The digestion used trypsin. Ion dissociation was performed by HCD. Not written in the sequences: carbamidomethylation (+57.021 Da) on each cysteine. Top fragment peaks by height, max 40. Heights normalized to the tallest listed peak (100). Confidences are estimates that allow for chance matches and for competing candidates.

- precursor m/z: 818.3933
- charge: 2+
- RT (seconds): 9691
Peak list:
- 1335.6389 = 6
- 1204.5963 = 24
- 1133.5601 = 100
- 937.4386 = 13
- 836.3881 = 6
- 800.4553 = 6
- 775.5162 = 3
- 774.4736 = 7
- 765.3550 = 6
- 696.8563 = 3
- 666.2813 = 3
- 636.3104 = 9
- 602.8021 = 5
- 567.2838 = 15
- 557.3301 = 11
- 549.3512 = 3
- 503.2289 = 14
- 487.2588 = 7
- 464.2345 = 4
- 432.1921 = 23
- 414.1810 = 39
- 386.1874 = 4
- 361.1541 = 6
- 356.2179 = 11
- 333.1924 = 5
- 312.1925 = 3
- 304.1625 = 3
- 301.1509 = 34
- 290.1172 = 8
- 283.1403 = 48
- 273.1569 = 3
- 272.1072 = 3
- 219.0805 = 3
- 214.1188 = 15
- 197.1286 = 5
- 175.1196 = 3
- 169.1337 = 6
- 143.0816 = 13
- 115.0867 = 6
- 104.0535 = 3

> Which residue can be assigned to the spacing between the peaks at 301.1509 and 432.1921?
A residue mass of 131.0405, that of methionine (M), matches the observed gap of 131.0412.

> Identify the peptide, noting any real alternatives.
[+43.0058]-VASMAPVTAEGFQER, probability 99%

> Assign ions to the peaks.
ion	m/z
y(1)	175.1196
y(2)	304.1625
y(5)	636.3104
y(6)	765.3550
y(7)	836.3881
y(8)	937.4386
y(10)	1133.5601
y(10)++	567.2838
y(11)	1204.5963
y(11)++	602.8021
y(12)	1335.6389
b(1)	143.0816
b(2)	214.1188
b(3)	301.1509
b(4)	432.1921
b(5)	503.2289
b(3)-H2O	283.1403
b(4)-H2O	414.1810
a(1)	115.0867
a(3)	273.1569
int(PV-CO)	169.1337
int(PV)	197.1286
int(SM)	219.0805
int(ASM-H2O)	272.1072
int(ASM)	290.1172
int(ASMA)	361.1541
immonium M	104.0535

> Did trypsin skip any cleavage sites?
No missed cleavages.

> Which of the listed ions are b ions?
b1, b2, b3, b4 and b5.

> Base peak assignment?
m/z 1133.5601 is y(10): the last 10 residues (PVTAEGFQER), charge 1+.

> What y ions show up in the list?
y1, y2, y5, y6, y7, y8, y10, y11 and y12.